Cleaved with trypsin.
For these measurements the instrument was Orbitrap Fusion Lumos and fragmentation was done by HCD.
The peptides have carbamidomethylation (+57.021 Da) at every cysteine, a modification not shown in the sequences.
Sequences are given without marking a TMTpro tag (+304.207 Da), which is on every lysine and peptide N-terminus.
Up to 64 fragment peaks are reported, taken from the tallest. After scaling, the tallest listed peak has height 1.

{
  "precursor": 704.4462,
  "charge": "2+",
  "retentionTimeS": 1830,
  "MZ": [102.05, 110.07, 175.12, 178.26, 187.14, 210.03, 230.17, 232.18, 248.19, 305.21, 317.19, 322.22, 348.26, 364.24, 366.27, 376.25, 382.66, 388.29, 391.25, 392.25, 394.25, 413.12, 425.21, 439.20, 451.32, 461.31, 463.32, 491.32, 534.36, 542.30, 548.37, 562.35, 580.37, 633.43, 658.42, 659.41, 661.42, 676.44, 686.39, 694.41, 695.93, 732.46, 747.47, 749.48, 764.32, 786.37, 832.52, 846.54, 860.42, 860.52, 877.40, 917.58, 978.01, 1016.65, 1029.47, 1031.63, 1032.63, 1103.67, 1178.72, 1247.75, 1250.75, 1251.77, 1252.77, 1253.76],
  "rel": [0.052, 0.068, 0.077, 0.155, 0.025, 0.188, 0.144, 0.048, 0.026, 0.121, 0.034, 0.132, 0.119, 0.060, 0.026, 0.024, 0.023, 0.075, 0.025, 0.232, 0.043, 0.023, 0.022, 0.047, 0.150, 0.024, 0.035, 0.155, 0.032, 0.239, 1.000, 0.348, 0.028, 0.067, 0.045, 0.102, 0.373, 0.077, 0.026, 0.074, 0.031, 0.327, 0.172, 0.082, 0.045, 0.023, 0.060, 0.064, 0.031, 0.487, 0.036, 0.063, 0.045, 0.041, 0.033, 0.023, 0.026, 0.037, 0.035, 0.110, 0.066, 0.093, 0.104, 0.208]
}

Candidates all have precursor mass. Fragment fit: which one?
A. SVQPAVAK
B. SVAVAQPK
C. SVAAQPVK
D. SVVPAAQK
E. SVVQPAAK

Answer: B
Count of matched b and y ions: 5 for A, 13 for B, 7 for C, 5 for D and 5 for E.

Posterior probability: 99%
Fragment assignments: 548.37 -> y2, 860.52 -> b6, 661.42 -> b4, 562.35 -> b3, 732.46 -> b5, 392.25 -> b1, 747.47 -> y4, 491.32 -> b2, 451.32 -> y1, 305.21 -> tag ion, 659.41 -> y3-NH3, 676.44 -> y3, 633.43 -> a4, 846.54 -> y5, 917.58 -> y6, 832.52 -> a6, 658.42 -> y3-H2O, 1016.65 -> y7, 463.32 -> a2, 534.36 -> a3, 695.93 -> p-NH3++